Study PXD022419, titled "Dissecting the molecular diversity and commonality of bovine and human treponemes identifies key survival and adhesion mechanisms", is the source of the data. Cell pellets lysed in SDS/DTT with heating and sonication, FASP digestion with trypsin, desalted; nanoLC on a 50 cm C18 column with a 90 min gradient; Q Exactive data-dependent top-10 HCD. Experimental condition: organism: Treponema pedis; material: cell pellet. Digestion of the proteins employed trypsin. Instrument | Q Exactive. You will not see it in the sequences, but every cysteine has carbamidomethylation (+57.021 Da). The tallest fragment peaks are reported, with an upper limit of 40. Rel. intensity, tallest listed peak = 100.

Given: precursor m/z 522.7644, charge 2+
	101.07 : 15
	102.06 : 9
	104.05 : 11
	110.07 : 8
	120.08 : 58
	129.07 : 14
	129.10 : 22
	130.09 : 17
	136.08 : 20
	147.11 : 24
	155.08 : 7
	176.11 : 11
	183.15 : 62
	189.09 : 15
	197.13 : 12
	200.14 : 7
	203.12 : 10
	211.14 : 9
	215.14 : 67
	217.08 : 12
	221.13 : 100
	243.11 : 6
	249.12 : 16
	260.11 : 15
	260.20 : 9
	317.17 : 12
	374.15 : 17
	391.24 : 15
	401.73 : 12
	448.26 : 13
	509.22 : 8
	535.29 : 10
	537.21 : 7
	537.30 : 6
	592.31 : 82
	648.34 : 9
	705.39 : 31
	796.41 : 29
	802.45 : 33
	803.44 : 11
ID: TFMQNYLK
How sure: near certain
Modified residues: none | Chemical formula: C48H73N11O13S | Precursor error: +3.1 ppm | Matched intensity: 42% | Bond coverage: 4 of 7
Assigned peaks:
imm Q 101.07
imm M 104.05
imm F 120.08
y1-18 129.10
y1-17 130.09
imm Y 136.08
y1 147.11
a2 221.13
b2 249.12
y2 260.20
internal MQN 374.15
internal MQNY 537.21
y4 537.30
y5-17 648.34
y6 796.41